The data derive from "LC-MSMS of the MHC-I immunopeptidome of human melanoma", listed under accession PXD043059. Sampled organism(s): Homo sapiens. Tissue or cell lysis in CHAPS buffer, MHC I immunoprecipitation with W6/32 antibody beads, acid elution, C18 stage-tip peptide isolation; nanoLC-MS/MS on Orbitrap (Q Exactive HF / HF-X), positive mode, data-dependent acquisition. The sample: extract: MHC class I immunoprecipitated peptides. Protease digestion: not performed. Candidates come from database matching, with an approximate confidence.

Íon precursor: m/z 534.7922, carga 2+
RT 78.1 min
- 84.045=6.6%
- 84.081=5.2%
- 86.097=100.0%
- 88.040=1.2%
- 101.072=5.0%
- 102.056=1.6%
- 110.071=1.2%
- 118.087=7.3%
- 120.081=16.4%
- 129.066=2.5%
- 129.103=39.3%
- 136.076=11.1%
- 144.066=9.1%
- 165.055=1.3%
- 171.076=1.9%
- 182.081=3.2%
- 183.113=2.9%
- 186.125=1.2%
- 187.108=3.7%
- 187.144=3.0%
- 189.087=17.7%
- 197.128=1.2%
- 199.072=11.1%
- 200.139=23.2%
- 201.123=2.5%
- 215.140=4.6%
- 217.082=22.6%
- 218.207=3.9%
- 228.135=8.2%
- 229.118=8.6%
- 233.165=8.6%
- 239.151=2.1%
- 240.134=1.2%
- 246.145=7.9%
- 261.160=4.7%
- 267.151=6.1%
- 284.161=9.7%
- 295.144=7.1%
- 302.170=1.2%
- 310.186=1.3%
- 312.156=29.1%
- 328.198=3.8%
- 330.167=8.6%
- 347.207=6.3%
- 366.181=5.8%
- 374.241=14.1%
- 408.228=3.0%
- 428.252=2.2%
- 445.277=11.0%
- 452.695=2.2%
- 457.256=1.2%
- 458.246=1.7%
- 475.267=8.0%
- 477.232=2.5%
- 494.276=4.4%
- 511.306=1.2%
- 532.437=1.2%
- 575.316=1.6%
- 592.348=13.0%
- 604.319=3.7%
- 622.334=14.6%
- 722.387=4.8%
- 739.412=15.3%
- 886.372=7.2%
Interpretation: DTIFFAKQV (confidence 99%)
Share of listed intensity explained: 76% | Cleavages seen: 7 of 8 | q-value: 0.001 | Protein match: Ubiquitin carboxyl-terminal hydrolase isozyme L5 (UCHL5, Q9Y5K5) | Residues: 75-83 | Order not shown by the fragments: D1-T2
Fragment matches: 84.045 Imm-Q-NH3, 84.081 Imm-K-NH3, 86.097 Imm-L/I, 88.040 a1, 101.072 Imm-Q, 118.087 y1, 120.081 Imm-F, 187.144 internal-TI-CO, 189.087 a2, 197.128 internal-TI-H2O, 199.072 b2-H2O, 200.139 internal-AK, 215.140 internal-TI, 217.082 b2, 228.135 y2-H2O, 229.118 y2-NH3, 233.165 internal-IF-CO, 246.145 y2, 261.160 internal-IF, 267.151 internal-FF-CO, 295.144 internal-FF, 302.170 a3, 312.156 b3-H2O, 328.198 internal-AKQ, 330.167 b3, 347.207 internal-FAK, 366.181 internal-FFA, 374.241 y3, 408.228 internal-IFF, 428.252 y4-NH3, 445.277 y4, 475.267 internal-FAKQ, 477.232 b4, 494.276 internal-FFAK, 575.316 y5-NH3, 592.348 y5, 722.387 y6-NH3, 739.412 y6